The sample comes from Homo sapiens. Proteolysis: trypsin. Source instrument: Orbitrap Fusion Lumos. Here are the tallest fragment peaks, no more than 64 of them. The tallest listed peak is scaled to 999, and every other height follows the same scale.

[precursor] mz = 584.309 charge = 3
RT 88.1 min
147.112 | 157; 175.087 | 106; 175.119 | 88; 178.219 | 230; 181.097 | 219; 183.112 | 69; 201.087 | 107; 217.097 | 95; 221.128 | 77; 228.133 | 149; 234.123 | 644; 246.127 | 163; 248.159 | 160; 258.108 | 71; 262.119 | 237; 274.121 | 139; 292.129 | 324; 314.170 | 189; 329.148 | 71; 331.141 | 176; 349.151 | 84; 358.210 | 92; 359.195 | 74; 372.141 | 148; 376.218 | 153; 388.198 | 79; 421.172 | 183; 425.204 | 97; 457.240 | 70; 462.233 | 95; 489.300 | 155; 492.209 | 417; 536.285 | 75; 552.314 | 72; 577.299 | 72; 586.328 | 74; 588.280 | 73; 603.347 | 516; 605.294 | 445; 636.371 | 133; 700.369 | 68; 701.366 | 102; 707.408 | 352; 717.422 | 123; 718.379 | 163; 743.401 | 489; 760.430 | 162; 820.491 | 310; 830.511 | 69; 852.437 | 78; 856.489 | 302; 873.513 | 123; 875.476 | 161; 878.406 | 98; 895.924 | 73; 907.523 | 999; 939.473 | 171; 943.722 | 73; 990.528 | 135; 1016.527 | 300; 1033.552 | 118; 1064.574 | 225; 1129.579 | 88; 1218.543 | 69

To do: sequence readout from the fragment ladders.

The precursor is at m/z 584.309, its charge is 3+, and its neutral mass is 1749.905 Da.

y series, C-terminal residue first, counted from water plus a proton (19.018):
y1 147.112: +128.094 = K
y2 248.159: +101.047 = T
y3 376.218: +128.059 = Q
y4 489.300: +113.082 = L/I
y5 603.347: +114.047 = N
y6 760.430: +157.083 = R(+0.98)
y7 873.513: +113.083 = L/I
y8 1033.552: +160.039 = C(+57.02)
End of the y ladder to MH+: 717.36 = unidentified residues

Here is the b series, read from the N-terminus and starting from a proton (1.007):
b2 292.129: +291.122 = a gap, perhaps Q + Y
b3 421.172: +129.043 = E
b4 492.209: +71.037 = A
b5 605.294: +113.085 = L/I
b6 718.379: +113.085 = L/I
b7 878.406: +160.027 = C(+57.02)

Reading, N- to C-terminus: {291.122}EALLC(cam)LR(cit)NLQTK (unresolved stretches are given as masses). L is written for L/I.

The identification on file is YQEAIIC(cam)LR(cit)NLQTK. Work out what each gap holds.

Gap 291.122 -> YQ (291.122)
Peptide mass: 1749.908 Da (calculated).

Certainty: fairly high, 90%
Ion assignments: y1+ (147.112); internal EA (201.087); internal NL (228.133); y2+ (248.159); internal QE (258.108); b2-H2O+ (274.121); b2+ (292.129); internal EAI (314.170); y3-H2O+ (358.210); y3-NH3+ (359.195); y3+ (376.218); b3+ (421.172); internal NLQT (457.240); y4+ (489.300); b4+ (492.209); a5+ (577.299); y5+ (603.347); b5+ (605.294); b6-H2O+ (700.369); b6+ (718.379); y6-NH3+ (743.401); y6+ (760.430); y7-NH3+ (856.489); y7+ (873.513); b7+ (878.406); y8-NH3+ (1016.527); y8+ (1033.552)